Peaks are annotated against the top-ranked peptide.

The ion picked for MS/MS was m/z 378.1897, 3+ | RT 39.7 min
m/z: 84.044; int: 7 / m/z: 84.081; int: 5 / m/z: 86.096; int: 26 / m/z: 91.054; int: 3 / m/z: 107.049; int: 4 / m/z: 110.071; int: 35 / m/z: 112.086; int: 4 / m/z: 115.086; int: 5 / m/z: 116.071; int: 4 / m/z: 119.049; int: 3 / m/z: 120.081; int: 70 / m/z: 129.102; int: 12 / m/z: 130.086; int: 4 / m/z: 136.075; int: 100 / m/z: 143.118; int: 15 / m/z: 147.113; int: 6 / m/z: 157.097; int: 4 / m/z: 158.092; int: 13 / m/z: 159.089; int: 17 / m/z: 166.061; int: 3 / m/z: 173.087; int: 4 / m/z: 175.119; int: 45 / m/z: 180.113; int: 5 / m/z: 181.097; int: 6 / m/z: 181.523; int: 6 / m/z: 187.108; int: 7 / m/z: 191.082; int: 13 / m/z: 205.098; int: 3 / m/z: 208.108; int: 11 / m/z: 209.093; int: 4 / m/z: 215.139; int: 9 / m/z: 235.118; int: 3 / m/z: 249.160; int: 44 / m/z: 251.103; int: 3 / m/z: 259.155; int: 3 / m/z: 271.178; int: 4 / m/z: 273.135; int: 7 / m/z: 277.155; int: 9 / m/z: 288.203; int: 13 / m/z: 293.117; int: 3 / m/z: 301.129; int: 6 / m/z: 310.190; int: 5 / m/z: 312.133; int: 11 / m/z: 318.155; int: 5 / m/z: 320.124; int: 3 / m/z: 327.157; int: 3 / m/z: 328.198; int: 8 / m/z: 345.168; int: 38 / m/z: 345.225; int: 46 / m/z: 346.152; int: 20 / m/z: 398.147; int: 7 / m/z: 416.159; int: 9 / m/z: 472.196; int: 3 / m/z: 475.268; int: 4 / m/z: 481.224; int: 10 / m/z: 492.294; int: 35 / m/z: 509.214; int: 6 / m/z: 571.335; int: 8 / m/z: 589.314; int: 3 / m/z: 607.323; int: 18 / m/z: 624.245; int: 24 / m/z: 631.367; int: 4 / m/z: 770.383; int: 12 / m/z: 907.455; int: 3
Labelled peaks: 84.044 imm. Q-NH3, 86.096 imm. L/I, 110.071 imm. H, 112.086 imm. R-NH3, 120.081 imm. F, 136.075 imm. Y, 158.092 y1-NH3, 173.087 b3-H2O²⁺, 175.119 y1, 205.098 internal FG, 208.108 b2-H2O, 209.093 b2-NH3, 235.118 internal PH, 271.178 y2-NH3, 273.135 internal HY-CO, 288.203 y2, 301.129 internal HY, 312.133 b5-H2O²⁺, 320.124 internal DFG, 328.198 y3-NH3, 345.168 b3-H2O, 345.225 y3, 346.152 b3-NH3, 416.159 internal HYD, 475.268 y4-NH3, 492.294 y4, 509.214 b4-NH3, 589.314 y5-H2O, 607.323 y5, 624.245 b5-NH3, 770.383 y6, 907.455 y7
Candidate: QPHYDFGLR [99%]
Chemical formula: C52H73N15O14; Theoretical neutral mass: 1131.5461 Da; Precursor error: +1.0 ppm; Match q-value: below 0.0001; Species: Toxoplasma gondii; Residues the ladder does not order: Q1-P2

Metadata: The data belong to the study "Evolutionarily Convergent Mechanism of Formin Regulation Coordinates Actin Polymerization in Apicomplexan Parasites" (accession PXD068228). Species of origin: Toxoplasma gondii ME49. Recorded for this sample: strain: ME49; extract: in-gel tryptic digest. Protease for the digest: trypsin. The spectra were recorded on Orbitrap Eclipse.